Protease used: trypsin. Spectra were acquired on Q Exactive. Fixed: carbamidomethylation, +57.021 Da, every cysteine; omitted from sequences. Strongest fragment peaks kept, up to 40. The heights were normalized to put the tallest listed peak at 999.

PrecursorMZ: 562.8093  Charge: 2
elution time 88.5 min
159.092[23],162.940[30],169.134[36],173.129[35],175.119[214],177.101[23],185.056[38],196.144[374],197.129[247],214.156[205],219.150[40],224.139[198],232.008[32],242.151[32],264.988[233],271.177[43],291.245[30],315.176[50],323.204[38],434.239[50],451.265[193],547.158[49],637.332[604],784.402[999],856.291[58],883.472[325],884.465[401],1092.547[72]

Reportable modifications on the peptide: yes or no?
No, nothing to report.

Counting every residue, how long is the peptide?
9 residues in total.

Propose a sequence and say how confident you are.
1. QLVFGEYLR [confident]

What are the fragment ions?
y1 (175.119); y3 (451.265); y5 (637.332); y6 (784.402); y7 (883.472); b2 (242.151); y2-17 (271.177); y3-17 (434.239); b2-18 (224.139); a2 (214.156)

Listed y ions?
y1, y3, y5, y6 and y7.

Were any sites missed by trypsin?
It has none.